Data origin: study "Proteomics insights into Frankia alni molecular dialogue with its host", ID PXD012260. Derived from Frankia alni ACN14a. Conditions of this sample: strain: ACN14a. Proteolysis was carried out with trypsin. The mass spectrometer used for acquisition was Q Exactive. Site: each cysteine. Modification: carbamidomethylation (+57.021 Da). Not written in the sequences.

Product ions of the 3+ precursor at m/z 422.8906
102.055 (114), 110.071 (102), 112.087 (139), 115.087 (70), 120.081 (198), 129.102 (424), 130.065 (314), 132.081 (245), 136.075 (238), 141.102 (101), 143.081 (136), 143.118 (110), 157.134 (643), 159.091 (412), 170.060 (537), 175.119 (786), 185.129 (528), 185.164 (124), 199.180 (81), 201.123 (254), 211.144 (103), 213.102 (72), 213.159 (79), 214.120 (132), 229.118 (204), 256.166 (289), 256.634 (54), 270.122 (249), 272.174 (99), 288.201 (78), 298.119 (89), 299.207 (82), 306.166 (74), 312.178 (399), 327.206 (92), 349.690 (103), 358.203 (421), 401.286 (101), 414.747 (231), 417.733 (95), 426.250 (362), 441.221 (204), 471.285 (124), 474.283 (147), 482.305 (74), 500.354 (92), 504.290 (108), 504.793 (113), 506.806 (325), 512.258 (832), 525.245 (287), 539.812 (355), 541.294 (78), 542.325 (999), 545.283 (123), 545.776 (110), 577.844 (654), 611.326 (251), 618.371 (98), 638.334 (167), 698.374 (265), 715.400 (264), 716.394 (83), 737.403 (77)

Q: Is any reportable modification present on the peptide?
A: No, nothing to report.

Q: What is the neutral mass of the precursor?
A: 1265.650 Da, which is the difference m/z − 1.00728 multiplied by 3.

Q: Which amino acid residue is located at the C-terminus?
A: The residue is arginine (R).

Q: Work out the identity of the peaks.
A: 175.119 [y1+], 312.178 [y2+], 441.221 [y3+], 512.258 [y4+], 256.634 [y4++], 611.326 [y5+], 306.166 [y5++], 298.119 [b2-NH3+], 525.245 [b4-H2O+], 638.334 [b5-H2O+], 737.403 [b6-H2O+], 102.055 [immonium E], 110.071 [immonium H], 112.087 [immonium R-NH3], 159.091 [immonium W]

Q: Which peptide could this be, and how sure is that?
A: QWLDLVAEHR
Estimated probability: 99%